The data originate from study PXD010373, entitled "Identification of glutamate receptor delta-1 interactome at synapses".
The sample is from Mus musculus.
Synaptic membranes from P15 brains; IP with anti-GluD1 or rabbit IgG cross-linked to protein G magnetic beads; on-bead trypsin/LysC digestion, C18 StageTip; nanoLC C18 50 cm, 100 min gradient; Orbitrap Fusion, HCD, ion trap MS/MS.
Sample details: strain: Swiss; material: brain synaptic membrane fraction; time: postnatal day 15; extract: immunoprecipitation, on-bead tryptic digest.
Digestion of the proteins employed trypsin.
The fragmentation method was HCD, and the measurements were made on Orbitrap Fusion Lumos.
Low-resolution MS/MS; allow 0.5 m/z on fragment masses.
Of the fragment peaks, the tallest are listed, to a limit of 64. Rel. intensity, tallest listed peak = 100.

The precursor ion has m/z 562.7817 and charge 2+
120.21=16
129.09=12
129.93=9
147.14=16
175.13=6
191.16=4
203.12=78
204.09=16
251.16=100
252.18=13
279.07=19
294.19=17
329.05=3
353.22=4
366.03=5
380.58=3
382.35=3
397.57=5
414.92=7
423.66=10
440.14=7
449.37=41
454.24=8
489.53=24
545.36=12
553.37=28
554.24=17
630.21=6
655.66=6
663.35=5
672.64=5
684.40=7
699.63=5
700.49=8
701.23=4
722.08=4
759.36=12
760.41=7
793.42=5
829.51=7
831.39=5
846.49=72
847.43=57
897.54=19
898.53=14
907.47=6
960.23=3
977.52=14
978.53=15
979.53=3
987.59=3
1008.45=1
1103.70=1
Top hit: FMSSQHLFK - 0.99
Monoisotopic mass: 1123.5485 Da | Matched intensity: 44% | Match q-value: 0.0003 | Species: Mus musculus | Neutral mass: 1123.549 Da | Residues whose order the peaks leave open: S4-L7
Peak labels: 129.09 -> y1-H2O, 147.14 -> y1, 251.16 -> a2, 279.07 -> b2, 294.19 -> y2, 366.03 -> b3, 423.66 -> y7 2+, 489.53 -> y8 2+, 701.23 -> b6-NH3, 759.36 -> y6, 760.41 -> y6 13C, 829.51 -> y7-NH3, 831.39 -> b7, 846.49 -> y7, 977.52 -> y8, 978.53 -> b8, 979.53 -> b8 13C